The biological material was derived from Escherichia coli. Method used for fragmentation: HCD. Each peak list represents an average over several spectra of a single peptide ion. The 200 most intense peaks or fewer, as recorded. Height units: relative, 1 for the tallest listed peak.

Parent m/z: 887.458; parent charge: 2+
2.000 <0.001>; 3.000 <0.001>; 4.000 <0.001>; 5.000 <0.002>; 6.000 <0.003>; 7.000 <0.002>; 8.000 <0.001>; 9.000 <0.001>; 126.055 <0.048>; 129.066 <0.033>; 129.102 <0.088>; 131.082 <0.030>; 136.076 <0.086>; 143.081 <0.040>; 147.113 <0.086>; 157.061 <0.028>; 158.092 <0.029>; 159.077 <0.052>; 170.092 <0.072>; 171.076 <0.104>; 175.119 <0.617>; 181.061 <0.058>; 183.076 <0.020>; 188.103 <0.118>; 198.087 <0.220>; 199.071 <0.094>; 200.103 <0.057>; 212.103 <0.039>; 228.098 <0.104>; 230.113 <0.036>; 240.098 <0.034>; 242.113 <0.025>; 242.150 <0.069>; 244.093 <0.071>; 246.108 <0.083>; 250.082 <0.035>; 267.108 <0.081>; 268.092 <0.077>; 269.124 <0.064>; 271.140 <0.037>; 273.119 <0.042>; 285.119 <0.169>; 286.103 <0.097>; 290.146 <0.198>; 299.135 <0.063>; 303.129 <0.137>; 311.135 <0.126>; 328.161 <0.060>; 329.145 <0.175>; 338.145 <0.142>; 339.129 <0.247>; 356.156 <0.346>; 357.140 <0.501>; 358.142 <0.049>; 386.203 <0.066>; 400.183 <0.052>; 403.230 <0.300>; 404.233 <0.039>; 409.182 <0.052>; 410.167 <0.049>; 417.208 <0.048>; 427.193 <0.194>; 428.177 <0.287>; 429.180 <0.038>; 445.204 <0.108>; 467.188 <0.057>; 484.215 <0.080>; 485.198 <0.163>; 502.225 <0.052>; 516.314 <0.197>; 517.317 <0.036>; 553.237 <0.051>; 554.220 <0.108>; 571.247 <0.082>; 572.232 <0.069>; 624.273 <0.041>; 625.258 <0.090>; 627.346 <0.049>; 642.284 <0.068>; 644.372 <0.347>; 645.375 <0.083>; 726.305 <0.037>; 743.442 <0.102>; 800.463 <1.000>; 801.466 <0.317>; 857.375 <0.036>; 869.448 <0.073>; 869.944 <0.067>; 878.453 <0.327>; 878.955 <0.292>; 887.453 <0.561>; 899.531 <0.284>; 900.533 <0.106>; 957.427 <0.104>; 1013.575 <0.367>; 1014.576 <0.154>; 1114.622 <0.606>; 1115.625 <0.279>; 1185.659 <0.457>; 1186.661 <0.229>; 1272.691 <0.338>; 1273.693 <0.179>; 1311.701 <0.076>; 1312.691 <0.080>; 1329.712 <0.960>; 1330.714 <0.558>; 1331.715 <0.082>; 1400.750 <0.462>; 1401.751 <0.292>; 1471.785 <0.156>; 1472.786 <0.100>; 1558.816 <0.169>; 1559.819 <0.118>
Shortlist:
1. QSSAAGSATNVGVQILDR: 0.99
Formula: C72H124N24O28 | Cleavages seen: 16 of 17 | Species: Escherichia coli | Order not fixed by the main ion series: Q1-S2
Marked peaks: 129.066 (int AG), 131.082 (int SA-CO), 143.081 (int AA), 158.092 (y(1)-NH3), 159.077 (int SA), 175.119 (y(1)), 188.103 (a(2)), 198.087 (b(2)-H2O), 199.071 (b(2)-NH3), 200.103 (int AAG), 212.103 (int SAA-H2O), 228.098 (int SSA-H2O), 230.113 (int SAA), 242.150 (int QI), 246.108 (int SSA), 271.140 (int NVG), 273.119 (y(2)-NH3), 285.119 (b(3)-H2O), 286.103 (b(3)-NH3), 290.146 (y(2)), 303.129 (b(3)), 356.156 (b(4)-H2O), 357.140 (b(4)-NH3), 358.142 (b(4)-NH3 13C), 386.203 (y(3)-NH3), 403.230 (y(3)), 404.233 (y(3) 13C), 417.208 (a(5)), 427.193 (b(5)-H2O), 428.177 (b(5)-NH3), 429.180 (b(5)-NH3 13C), 445.204 (b(5)), 484.215 (b(6)-H2O), 485.198 (b(6)-NH3), 502.225 (b(6)), 516.314 (y(4)), 517.317 (y(4) 13C), 571.247 (b(7)-H2O), 572.232 (b(7)-NH3), 627.346 (y(5)-NH3), 642.284 (b(8)-H2O), 644.372 (y(5)), 645.375 (y(5) 13C), 743.442 (y(6)), 800.463 (y(7)), 801.466 (y(7) 13C), 857.375 (b(10)-H2O), 878.453 (prec-H2O²⁺), 878.955 (prec-H2O²⁺ 13C), 887.453 (prec²⁺), 899.531 (y(8)), 900.533 (y(8) 13C), 957.427 (b(11)-NH3), 1013.575 (y(9)), 1014.576 (y(9) 13C), 1114.622 (y(10)), 1115.625 (y(10) 13C), 1185.659 (y(11)), 1186.661 (y(11) 13C), 1272.691 (y(12)), 1273.693 (y(12) 13C), 1311.701 (y(13)-H2O), 1312.691 (y(13)-NH3), 1329.712 (y(13)), 1330.714 (y(13) 13C), 1331.715 (y(13) 13C2), 1400.750 (y(14)), 1401.751 (y(14) 13C), 1471.785 (y(15)), 1472.786 (y(15) 13C), 1558.816 (y(16)), 1559.819 (y(16) 13C)